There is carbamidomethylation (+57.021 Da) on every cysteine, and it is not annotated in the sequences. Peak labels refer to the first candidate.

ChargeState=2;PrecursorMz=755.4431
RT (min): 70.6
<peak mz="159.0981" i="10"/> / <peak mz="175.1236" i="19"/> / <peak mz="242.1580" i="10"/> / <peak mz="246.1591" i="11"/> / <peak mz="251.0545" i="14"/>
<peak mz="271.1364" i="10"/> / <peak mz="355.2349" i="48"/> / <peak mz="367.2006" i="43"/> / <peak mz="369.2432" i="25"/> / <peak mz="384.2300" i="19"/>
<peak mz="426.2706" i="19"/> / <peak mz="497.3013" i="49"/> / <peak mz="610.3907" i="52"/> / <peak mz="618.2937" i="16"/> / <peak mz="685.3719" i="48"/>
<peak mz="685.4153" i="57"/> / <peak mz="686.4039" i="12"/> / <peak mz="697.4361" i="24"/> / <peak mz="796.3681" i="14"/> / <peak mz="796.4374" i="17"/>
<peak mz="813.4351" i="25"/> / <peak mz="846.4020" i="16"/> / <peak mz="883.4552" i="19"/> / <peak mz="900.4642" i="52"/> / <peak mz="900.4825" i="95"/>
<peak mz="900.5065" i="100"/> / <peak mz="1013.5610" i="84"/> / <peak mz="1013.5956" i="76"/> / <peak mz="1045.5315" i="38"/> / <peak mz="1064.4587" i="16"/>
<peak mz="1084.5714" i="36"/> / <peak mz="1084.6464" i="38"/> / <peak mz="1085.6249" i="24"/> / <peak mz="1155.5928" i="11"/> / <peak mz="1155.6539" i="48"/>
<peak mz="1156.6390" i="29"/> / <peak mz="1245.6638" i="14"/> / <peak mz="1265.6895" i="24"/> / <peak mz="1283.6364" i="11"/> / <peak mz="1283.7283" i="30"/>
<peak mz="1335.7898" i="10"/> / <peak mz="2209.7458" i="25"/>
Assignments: 246.1591 = y2+; 900.4825 = y8+; 1013.5610 = y9+; 1155.6539 = y11+; 1283.7283 = y12+; 355.2349 = b3+; 426.2706 = b4+; 497.3013 = b5+; 610.3907 = b6+; 697.4361 = b7+; 796.4374 = y7-NH3+; 883.4552 = y8-NH3+; 1265.6895 = y12-H2O+
Ranked matches:
1. LIQAALSQPTQLAR, probability 99%
PTMs: none
Elemental formula: C66H116N20O20
Theoretical neutral mass: 1508.8675 Da
Precursor mass error: +2.8 ppm
Share of listed intensity explained: 39%
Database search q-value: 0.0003
From protein: Glutathione synthetase (D915_006479, A0A4E0R753)
Protein positions: 337-350
Species: Fasciola hepatica
Measured neutral mass: 1508.872 Da
Order taken from the database: Q8-L12, A13-R14

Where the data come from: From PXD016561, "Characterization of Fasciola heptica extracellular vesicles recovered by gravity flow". Sample from Fasciola hepatica. Experimental condition: material: extracellular vesicles from excretory-secretory products; time: adult stage, 5 h culture; extract: gravity flow dialysis isolation. Protease: trypsin.